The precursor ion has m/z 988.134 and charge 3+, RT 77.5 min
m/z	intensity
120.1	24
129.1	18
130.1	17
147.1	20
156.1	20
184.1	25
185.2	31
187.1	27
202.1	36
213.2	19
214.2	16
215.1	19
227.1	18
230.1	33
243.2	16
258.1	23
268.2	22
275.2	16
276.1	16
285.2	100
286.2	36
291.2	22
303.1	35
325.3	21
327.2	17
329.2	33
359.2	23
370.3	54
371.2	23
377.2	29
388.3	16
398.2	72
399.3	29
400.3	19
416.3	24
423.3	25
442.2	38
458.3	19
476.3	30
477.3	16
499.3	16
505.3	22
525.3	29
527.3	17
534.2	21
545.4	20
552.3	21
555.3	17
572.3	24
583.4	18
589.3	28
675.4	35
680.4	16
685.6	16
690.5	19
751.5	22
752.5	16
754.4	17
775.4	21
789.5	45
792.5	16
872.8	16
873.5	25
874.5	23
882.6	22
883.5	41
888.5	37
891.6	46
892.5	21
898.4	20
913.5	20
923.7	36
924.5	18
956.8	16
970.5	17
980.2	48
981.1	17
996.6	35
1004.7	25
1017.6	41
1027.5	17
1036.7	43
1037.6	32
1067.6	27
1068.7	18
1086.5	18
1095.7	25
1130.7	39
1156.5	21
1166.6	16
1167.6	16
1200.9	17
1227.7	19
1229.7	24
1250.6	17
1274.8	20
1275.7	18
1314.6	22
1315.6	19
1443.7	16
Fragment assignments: y1 at 147.1, y3 at 423.3, y4 at 552.3, y5 at 680.4, y6 at 751.5, y7 at 898.4, y8 at 1027.5, y9 at 1156.5, y10 at 1227.7, y11 at 1314.6, y12 at 1443.7, y15 2+ at 872.8, y16 2+ at 923.7, y17 2+ at 980.2, y18 2+ at 1036.7, y19 2+ at 1086.5, y21 2+ at 1200.9, b2 at 202.1, b3 at 303.1, b4 at 416.3, b7 at 792.5, b8 at 891.6, y1-H2O at 129.1, y4-H2O at 534.2, b2-H2O at 184.1, b3-H2O at 285.2, b4-H2O at 398.2, b7-NH3 at 775.4, a3 at 275.2, immonium F at 120.1, b8 13C at 892.5
Best candidate: (cam)-SGTIFDNVLITDSVESAEEM(ox)AKEFEK
Est. probability: 65%

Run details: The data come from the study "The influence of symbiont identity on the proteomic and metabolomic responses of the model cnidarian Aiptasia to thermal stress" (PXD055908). Sample organism: Exaiptasia diaphana. Conditions of this sample: material: host tissue fraction (symbionts removed). enzyme=trypsin. The spectra come from Orbitrap Fusion Lumos, and fragmentation was by HCD. Fragments were measured at unit resolution, so match them within 0.5 m/z.